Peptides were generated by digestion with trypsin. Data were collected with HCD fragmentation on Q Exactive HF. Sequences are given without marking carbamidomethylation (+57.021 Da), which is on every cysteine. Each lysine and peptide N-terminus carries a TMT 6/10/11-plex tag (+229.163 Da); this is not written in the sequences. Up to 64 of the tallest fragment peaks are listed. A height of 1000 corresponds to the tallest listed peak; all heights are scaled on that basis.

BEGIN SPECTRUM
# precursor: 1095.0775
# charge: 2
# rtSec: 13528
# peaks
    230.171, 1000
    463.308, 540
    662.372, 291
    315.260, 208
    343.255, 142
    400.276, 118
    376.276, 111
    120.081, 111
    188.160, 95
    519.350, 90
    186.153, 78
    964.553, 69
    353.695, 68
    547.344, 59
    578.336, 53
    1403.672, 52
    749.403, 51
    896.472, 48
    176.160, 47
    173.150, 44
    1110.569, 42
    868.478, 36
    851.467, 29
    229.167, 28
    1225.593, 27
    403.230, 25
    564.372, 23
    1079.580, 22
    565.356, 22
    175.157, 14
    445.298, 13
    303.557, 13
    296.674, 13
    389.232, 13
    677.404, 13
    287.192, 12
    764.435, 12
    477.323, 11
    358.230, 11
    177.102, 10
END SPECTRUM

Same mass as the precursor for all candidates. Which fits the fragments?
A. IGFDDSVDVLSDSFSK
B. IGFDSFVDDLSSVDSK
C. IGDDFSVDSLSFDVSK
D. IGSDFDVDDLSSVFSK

(B)
Compare the matched b and y ions: 6 for A, 16 for B, 5 for C and 5 for D.

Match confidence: 99%
Peak labels: 376.276 (y1), 463.308 (y2), 578.336 (y3), 677.404 (y4), 764.435 (y5), 851.467 (y6), 964.553 (y7), 1079.580 (y8), 343.255 (b1), 400.276 (b2), 547.344 (b3), 662.372 (b4), 749.403 (b5), 896.472 (b6), 1110.569 (b8), 1225.593 (b9), 445.298 (y2-18), 315.260 (a1), 519.350 (a3), 868.478 (a6), 120.081 (F immonium), 230.171 (cleaved tag)